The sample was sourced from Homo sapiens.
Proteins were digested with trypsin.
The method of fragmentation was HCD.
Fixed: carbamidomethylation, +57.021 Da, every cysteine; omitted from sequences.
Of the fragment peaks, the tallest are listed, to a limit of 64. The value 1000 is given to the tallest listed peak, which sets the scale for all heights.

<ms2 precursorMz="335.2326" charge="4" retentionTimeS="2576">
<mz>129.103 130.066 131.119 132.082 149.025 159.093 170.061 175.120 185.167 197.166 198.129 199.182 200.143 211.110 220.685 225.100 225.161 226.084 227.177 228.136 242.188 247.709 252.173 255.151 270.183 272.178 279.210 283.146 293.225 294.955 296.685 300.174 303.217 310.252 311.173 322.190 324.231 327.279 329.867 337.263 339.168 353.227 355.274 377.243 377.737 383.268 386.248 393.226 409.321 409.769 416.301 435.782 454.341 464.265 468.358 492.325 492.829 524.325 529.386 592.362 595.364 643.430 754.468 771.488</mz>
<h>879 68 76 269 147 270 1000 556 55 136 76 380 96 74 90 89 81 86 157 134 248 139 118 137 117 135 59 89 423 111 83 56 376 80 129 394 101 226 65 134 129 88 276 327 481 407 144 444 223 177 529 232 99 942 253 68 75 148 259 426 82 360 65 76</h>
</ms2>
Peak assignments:
- y1 +R, 175.120
- y2 +K, 303.217
- y3 +L, 416.301
- y4 +I, 529.386
- y5 +N, 643.430
- y6 +Q, 771.488
- y6^2, 386.248
- y7^2 +V, 435.782
- y8^2 +L, 492.325
- b2 +LK, 242.188
- b3 +L, 355.274
- b4 +L, 468.358
- y3-17^2, 200.143
- y6-17, 754.468
- y6-17^2, 377.737
- b2-17, 225.161
- b3-18, 337.263
- a3, 327.279
- internal KLLV, 454.341
- y8^2+i, 492.829
Putative IDs:
1. LKLLVQNILKR	0.99
Molecular formula: C62H116N18O14; Share of listed intensity explained: 33%; Bonds covered: 9 of 10; From protein: Ephexin-1 (NGEF, Q8N5V2); Protein positions: 419-429; Stretches of unproven order: L1-K2